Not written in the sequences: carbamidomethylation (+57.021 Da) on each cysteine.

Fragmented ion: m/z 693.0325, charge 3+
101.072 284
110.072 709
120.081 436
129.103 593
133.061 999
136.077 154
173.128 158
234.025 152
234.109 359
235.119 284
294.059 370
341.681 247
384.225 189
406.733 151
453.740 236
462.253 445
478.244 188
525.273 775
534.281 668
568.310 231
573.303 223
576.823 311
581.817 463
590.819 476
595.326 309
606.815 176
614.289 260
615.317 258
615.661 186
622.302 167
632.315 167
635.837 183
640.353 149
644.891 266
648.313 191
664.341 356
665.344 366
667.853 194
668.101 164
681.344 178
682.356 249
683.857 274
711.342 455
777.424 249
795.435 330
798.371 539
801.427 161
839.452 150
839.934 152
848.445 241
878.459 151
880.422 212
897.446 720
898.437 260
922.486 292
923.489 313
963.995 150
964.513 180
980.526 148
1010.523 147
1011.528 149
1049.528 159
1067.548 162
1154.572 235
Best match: KESIHSIQGSIVSPHTAATN [very high, 99%]
Modified residues: none
Molecular formula: C88H145N27O31
Explained intensity: 66%
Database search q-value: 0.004
Protein's organism: Mus musculus
Assigned peaks: 133.061 [y1], 234.109 [y2], 614.289 [y6], 711.342 [y7], 798.371 [y8], 897.446 [y9], 1010.523 [y10], 1154.572 [y12], 595.326 [b5], 682.356 [b6], 341.681 [b6^2], 795.435 [b7], 923.489 [b8], 462.253 [b8^2], 980.526 [b9], 1067.548 [b10], 534.281 [b10^2], 590.819 [b11^2], 640.353 [b12^2], 683.857 [b13^2], 922.486 [b18^2], 880.422 [y9-17], 664.341 [b6-18], 777.424 [b7-18], 453.740 [b8-17^2], 1049.528 [b10-18], 525.273 [b10-18^2], 581.817 [b11-18^2], 878.459 [b17-17^2], 963.995 [b19-18^2], 964.513 [b19-17^2], 235.119 [int(PH)], 478.244 [int(PHTAA)], 101.072 [immonium Q], 110.072 [immonium H], 1011.528 [y10+i]

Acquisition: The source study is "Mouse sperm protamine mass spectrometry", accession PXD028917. The sample material stems from Mus musculus. Experimental condition: material: sperm; extract: acid-extracted protein, gel band of protamine 1 and 2. enzyme=trypsin. Instrument: Q Exactive.